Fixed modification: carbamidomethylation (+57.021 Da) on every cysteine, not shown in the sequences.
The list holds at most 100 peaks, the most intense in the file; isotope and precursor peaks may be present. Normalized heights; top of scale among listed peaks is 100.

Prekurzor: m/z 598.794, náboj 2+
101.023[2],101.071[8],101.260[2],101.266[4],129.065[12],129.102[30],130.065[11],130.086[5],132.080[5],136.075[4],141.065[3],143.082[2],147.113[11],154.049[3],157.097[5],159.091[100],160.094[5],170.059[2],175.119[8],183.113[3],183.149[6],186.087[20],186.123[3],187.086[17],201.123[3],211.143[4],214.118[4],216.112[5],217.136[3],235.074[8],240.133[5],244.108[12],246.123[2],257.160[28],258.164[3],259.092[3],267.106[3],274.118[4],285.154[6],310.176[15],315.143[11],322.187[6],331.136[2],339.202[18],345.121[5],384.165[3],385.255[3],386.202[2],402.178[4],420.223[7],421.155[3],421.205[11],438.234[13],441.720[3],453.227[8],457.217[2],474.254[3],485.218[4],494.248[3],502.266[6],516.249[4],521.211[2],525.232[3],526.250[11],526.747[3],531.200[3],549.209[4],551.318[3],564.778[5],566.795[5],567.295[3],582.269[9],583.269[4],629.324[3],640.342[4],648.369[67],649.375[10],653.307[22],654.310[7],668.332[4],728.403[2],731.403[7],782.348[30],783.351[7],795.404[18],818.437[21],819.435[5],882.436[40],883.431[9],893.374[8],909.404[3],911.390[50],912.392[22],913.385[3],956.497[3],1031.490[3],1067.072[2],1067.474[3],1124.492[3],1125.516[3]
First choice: AGWSM(ox)PIQYK 0.99
Elemental formula: C55H81N13O15S
Explained intensity: 57%
Bonds covered: 8 of 9
Taxon: Marchantia polymorpha
Observed mass: 1195.573 Da
Order taken from the database: A1-G2
Peak identities:
101.071,a2
129.065,b2
129.102,y1-H2O
130.086,y1-NH3
136.075,imm Y
147.113,y1
159.091,imm W
160.094,imm W isotope
183.149,internal PI-CO
211.143,internal PI
216.112,internal GW-CO
235.074,internal SM(ox)
244.108,internal GW
246.123,internal WS-CO
274.118,internal WS
310.176,y2
315.143,b3
339.202,internal PIQ
384.165,b4-H2O
402.178,b4
420.223,y3-H2O
421.155,internal WSM(ox)
421.205,y3-NH3
438.234,y3
441.720,y7++
502.266,internal PIQY
526.250,y8-NH3++
526.747,y8-NH3++ isotope
531.200,b5-H2O
549.209,b5
551.318,y4
566.795,precursor-CH4SO++
567.295,precursor-CH4SO++ isotope
582.269,b6-CH4SO
583.269,b6-CH4SO isotope
648.369,y5
649.375,y5 isotope
731.403,y6-CH4SO
795.404,y6
818.437,y7-CH4SO
819.435,y7-CH4SO isotope
882.436,y7

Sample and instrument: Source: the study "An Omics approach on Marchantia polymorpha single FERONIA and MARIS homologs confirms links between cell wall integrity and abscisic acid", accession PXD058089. Taxonomy: Marchantia polymorpha. Sample conditions: run type: fraction series; material: thallus with rhizoids; pooled conditions: Tak-1, Tak-2, Mpfer-1, Mpmri-1; extract: strong cation exchange fractionation; fraction: SCX fraction 7. The digesting enzyme was trypsin. MS/MS on Q Exactive Plus, fragmentation by HCD.